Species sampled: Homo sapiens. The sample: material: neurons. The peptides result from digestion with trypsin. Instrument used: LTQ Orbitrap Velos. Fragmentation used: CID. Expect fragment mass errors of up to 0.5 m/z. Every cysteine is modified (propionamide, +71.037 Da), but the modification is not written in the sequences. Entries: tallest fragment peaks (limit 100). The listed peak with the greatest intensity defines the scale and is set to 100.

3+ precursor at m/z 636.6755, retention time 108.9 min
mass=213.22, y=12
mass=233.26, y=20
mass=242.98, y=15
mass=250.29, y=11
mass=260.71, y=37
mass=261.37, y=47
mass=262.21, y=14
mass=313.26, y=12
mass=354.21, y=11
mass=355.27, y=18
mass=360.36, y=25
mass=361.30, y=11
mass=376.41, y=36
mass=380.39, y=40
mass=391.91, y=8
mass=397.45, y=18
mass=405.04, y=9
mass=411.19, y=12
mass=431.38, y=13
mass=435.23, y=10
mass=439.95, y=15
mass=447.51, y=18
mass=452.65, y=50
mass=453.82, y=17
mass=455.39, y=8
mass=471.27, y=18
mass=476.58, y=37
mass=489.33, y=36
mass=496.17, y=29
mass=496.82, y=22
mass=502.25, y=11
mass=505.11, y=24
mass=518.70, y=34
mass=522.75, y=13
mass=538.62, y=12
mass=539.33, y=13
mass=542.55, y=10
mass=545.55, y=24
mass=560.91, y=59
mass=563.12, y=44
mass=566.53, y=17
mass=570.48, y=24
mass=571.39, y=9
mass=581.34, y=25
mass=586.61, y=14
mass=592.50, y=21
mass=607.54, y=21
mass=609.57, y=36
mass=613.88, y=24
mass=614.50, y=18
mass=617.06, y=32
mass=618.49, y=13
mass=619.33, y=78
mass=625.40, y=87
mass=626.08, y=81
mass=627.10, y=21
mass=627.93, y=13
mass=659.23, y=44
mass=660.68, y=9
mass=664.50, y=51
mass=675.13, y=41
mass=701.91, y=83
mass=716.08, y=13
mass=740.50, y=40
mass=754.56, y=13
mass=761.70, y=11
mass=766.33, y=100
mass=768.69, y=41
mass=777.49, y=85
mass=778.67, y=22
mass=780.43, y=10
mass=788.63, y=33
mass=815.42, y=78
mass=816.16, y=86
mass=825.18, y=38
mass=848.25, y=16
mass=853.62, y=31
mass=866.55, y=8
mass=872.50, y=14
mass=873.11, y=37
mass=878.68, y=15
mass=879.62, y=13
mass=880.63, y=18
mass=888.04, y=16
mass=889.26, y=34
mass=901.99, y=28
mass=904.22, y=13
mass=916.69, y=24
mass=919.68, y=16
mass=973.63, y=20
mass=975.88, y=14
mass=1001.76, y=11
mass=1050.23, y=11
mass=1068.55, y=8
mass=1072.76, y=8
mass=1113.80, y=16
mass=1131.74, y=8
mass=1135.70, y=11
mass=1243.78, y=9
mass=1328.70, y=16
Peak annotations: a2 at 233.26, b2 at 261.37, b3 at 360.36, y7++ at 439.95, b4-H2O at 471.27, b4 at 489.33, y8++ at 496.82, y9++ at 560.91, b10++ at 566.53, y10++ at 625.40, b6 at 659.23, y5 at 664.50, y11++ at 675.13, y6 at 777.49, y6 M+1 at 778.67, b7 at 788.63, b14++ at 825.18, y7 at 878.68, b8 at 916.69, b10 at 1131.74
Proposed sequence: LFVEAVEQNTLQEFLK
Estimated confidence: 99%
Modifications: none
Chemical formula: C88H138N20O27
Monoisotopic mass: 1907.0040 Da
Error: +0.3 ppm
Share of listed intensity explained: 27%
Protein: SH3 domain-binding glutamic acid-rich-like protein 3 (SH3BGRL3, Q9H299)
Species: Homo sapiens
Peptide ends: one end was not made by the enzyme
Order not fixed by the main ion series: L1-F2, Q12-F14, L15-K16